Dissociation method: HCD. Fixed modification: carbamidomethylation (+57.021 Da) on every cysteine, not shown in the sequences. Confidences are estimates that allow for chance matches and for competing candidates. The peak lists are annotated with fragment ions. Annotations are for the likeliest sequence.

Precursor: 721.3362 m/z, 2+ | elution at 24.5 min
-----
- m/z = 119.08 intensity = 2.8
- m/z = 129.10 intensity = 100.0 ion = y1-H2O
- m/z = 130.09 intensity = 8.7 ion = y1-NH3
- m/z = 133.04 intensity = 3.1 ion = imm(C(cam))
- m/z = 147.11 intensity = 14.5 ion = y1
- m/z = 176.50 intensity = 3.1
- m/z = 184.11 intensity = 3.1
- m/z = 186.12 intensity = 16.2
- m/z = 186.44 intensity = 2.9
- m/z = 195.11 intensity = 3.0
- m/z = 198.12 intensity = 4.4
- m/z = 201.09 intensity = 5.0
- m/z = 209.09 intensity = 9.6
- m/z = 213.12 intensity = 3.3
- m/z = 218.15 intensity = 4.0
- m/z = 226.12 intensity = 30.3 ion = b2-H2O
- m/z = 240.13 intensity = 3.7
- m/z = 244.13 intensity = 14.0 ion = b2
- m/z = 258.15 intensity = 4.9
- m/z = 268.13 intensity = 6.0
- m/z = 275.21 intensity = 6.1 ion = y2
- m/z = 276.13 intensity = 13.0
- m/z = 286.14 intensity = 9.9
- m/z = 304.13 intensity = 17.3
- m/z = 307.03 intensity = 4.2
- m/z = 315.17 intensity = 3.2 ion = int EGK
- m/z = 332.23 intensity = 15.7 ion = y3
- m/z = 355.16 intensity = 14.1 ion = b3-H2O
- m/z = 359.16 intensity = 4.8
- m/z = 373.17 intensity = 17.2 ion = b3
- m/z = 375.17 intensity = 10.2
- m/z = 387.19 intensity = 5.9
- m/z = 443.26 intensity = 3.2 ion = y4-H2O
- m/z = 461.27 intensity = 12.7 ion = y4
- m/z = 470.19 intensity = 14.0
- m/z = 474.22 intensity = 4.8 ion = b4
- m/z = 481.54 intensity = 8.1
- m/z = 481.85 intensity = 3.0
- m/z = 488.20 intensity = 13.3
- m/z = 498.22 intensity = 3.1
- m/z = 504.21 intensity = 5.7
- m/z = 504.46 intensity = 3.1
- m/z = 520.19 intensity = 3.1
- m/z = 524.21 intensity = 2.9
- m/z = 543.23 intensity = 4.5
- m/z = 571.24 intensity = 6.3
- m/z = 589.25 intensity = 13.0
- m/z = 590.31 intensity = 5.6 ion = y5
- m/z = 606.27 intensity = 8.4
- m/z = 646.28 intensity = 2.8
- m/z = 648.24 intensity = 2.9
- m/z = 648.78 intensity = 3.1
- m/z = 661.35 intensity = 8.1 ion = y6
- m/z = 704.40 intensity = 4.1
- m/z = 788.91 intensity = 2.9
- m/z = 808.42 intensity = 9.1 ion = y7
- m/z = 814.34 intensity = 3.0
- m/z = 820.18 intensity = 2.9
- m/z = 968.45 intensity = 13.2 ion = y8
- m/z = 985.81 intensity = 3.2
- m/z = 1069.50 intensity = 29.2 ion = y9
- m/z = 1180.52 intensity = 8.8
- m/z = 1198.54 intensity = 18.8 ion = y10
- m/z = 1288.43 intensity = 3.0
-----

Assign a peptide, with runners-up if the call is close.
DKETCFAEEGKK
Reliability: very high, 99%

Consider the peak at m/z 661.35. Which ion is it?
Ion y6 is the peak at m/z 661.35: the last 6 residues (AEEGKK), charge 1+.

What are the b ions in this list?
b2, b3 and b4.